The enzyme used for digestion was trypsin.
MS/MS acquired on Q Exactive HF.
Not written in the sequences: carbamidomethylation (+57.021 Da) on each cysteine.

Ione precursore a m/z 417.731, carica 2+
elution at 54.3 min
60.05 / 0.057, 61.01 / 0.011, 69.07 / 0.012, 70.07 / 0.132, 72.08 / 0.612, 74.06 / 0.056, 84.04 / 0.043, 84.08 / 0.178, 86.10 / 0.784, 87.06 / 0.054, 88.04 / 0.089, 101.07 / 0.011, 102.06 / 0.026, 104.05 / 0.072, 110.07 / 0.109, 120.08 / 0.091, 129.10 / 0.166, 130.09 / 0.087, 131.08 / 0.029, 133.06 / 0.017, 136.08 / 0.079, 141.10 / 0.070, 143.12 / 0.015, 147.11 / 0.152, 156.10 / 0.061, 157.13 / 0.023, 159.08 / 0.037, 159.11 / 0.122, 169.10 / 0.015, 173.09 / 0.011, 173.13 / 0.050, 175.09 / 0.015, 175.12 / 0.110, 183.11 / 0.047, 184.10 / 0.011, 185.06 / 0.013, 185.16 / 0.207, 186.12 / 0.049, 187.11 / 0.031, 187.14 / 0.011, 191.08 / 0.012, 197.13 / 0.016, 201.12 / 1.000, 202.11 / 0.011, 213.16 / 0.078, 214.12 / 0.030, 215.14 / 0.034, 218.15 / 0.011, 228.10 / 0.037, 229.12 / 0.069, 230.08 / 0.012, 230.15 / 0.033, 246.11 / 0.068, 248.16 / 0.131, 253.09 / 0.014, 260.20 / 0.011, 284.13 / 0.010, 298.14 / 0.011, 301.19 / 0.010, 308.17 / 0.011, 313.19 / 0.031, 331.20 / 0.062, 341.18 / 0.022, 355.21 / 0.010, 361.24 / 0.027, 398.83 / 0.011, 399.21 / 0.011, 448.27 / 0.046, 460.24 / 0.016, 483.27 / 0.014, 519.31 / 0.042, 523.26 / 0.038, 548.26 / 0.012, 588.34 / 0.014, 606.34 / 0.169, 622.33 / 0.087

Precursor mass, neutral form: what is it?
Evaluating 2 × (m/z − 1.00728) gives 833.447 Da.

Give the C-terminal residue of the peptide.
Lysine [K].

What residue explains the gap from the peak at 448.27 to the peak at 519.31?
The residue mass of alanine (A) is 71.04, which matches the gap of 71.04.

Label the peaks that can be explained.
y1 at 147.11, y2 at 248.16, y3 at 361.24, y4 at 448.27, y5 at 519.31, y6 at 606.34, b2 at 229.12, y1-H2O at 129.10, y1-NH3 at 130.09, y2-H2O at 230.15, y6-H2O at 588.34, b3-H2O at 298.14, a1 at 88.04, a2 at 201.12, int(SA-CO) at 131.08, int(SA) at 159.08, int(LT-CO) at 187.14, int(LT-H2O) at 197.13, int(LT) at 215.14, int(SAS-H2O) at 228.10, int(SAS) at 246.11, S immonium at 60.05, T immonium at 74.06, K-NH3 immonium at 84.08, L/I immonium at 86.10

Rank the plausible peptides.
DISASLTK - confident

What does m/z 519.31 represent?
At m/z 519.31 the ion is y5, which denotes the last 5 residues (ASLTK), charge 1+.

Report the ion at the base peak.
That peak, m/z 201.12, is a2: the first 2 residues (DI), charge 1+, minus CO.

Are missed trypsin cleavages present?
Zero missed sites.

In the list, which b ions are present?
b2.